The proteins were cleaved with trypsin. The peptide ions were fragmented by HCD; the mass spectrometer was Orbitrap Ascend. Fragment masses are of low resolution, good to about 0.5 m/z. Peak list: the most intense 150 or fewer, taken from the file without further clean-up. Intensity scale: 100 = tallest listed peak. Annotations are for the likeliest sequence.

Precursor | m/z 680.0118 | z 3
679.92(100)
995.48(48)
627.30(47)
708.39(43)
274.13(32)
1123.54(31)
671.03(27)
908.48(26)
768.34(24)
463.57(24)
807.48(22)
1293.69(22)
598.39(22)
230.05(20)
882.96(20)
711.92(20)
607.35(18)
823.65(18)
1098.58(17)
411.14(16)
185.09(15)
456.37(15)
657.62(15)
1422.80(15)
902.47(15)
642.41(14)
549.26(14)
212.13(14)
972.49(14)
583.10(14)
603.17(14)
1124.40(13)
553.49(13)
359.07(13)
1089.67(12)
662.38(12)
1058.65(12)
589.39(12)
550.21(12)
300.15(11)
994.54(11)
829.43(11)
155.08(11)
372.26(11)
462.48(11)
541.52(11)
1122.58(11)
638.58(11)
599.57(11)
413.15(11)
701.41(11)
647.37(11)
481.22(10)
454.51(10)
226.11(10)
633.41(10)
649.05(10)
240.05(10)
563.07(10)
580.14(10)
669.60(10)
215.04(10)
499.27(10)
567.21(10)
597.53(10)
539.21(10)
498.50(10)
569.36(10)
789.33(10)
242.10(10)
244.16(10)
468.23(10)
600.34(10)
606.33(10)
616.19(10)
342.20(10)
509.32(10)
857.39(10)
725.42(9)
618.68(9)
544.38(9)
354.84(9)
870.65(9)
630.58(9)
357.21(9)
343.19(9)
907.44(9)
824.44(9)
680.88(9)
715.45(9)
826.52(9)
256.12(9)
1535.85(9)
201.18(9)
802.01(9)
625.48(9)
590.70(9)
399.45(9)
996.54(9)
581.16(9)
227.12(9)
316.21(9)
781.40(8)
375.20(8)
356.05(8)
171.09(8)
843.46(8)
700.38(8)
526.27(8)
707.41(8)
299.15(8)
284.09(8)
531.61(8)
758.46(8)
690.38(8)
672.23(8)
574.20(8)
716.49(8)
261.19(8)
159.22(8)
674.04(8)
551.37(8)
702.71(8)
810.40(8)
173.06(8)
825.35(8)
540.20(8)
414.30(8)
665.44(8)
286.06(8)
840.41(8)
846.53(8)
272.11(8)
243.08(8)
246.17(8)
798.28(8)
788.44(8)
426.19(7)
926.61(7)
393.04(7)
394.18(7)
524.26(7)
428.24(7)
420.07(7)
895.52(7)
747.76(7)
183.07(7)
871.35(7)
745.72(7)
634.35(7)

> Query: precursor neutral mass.
Take the m/z, subtract 1.00728, multiply what remains by 3, and you get 2037.014 Da.

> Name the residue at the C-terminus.
Arginine (R).

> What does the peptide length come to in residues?
Peptide length = 18 residues.

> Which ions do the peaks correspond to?
* 185.09 = y1
* 607.35 = y5
* 708.39 = y6
* 807.48 = y7
* 908.48 = y8
* 995.48 = y9
* 498.50 = y9^2+
* 1123.54 = y10
* 1293.69 = y12
* 647.37 = y12^2+
* 1422.80 = y13
* 711.92 = y13^2+
* 1535.85 = y14
* 768.34 = y14^2+
* 882.96 = y16^2+
* 274.13 = b2
* 375.20 = b3
* 690.38 = y6-H2O
* 256.12 = b2-H2O
* 357.21 = b3-H2O
* 246.17 = a2
* 413.15 = y3 or y11^3+
* 996.54 = y9 iso1
* 1124.40 = y10 iso1

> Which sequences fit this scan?
1. LC[Carbamidomethyl]TQLEGLQSTVTGHVER[Label:13C(6)15N(4)] (confident)

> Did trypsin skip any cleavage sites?
Count: 0.

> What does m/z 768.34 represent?
Ion: y14^2+. m/z: 768.34. Corresponds to the last 14 residues (LEGLQSTVTGHVER), charge 2+.